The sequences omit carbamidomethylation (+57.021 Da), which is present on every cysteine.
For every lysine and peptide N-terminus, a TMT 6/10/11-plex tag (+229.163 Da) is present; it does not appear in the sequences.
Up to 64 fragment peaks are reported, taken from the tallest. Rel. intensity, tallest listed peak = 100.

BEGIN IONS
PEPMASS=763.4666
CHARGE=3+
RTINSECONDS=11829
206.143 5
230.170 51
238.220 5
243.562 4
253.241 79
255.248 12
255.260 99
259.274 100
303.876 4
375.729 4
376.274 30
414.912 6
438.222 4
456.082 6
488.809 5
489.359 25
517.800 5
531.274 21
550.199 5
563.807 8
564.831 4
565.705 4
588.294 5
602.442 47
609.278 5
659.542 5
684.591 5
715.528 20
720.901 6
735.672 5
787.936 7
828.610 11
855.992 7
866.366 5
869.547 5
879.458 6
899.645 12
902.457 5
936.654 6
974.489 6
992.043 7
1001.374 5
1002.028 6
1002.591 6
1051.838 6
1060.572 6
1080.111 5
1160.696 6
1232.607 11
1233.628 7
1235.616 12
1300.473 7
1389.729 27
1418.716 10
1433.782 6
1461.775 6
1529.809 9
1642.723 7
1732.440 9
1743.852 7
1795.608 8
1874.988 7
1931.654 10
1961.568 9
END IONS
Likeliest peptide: WDGKDITDALILIK
Chance of being right: 99%
PTMs: only the fixed ones
Theoretical neutral mass: 2287.3760 Da
Mass error: +0.9 ppm
Bond coverage: 9 of 13
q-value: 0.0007
Observed mass: 2287.378 Da
Order not fixed by the main ion series: W1-D2, K4-D5, I6-D8
Assignments: whole tag 230.170, y1 376.274, y2 489.359, b2 531.274, b3 588.294, y3 602.442, y4 715.528, y5 828.610, y6 899.645, b5 1060.572, b8 1389.729

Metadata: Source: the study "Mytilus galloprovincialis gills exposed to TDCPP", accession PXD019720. Taxon: Mytilus galloprovincialis. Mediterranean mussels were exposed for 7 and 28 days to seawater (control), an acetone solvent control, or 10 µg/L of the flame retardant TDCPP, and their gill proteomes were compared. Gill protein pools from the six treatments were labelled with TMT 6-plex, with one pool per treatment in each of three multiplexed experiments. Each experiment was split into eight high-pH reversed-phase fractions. Sample details: run type: fraction series; material: gills; mixed conditions: control, solvent control (acetone) and TDCPP 10 µg/L at 7 and 28 days; extract: high pH reversed-phase peptide fraction; fraction: fraction 7. Digested with trypsin. The instrument was LTQ Orbitrap Elite.